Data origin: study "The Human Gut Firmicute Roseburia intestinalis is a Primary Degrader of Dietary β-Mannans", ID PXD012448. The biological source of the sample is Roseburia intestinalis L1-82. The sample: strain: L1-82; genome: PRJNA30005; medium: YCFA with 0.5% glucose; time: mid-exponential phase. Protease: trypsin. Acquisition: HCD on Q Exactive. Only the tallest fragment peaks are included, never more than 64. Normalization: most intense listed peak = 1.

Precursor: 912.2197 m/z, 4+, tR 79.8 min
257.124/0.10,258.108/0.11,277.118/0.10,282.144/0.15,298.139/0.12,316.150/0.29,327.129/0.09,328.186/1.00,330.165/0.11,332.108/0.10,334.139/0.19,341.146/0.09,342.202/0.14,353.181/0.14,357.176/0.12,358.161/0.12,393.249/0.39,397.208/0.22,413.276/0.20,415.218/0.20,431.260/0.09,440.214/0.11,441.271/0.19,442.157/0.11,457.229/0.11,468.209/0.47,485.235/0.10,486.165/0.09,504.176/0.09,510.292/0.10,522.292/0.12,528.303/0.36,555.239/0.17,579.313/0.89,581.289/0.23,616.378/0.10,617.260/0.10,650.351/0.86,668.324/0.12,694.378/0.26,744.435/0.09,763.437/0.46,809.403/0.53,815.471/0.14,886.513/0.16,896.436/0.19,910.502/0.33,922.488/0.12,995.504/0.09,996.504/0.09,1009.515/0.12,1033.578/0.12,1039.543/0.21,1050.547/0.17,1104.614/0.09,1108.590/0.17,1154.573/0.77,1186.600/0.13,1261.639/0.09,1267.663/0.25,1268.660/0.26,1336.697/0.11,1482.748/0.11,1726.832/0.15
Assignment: VIDISPPSADLIDLQQTIDESQIDEFLAGEFVK (0.99)
PTMs: none | Formula: C163H257N37O57 | Matched intensity: 71% | Cleavages seen: 16 of 32
Peaks accounted for: 393.249: y3 | 522.292: y4 | 579.313: y5 | 650.351: y6 | 763.437: y7 | 910.502: y8 | 1039.543: y9 | 1154.573: y10 | 1267.663: y11 | 1482.748: y13 | 328.186: b3 | 441.271: b4 | 528.303: b5 | 995.504: b10 | 1108.590: b11 | 1336.697: b13 | 510.292: b5-H2O | 413.276: a4 | 257.124: QQ internal | 258.108: AGE internal | 277.118: EF internal | 282.144: SPP internal | 298.139: DIS-H2O internal | 316.150: DIS internal | 330.165: TID internal | 332.108: DES internal | 334.139: GEF internal | 342.202: IDI internal | 353.181: PPSA internal | 357.176: DLQ internal | 358.161: IDE internal | 457.229: DLID internal | 468.209: PPSAD internal | 485.235: DLQQ internal | 581.289: PPSADL internal | 996.504: b10 isotope | 1268.660: y11 isotope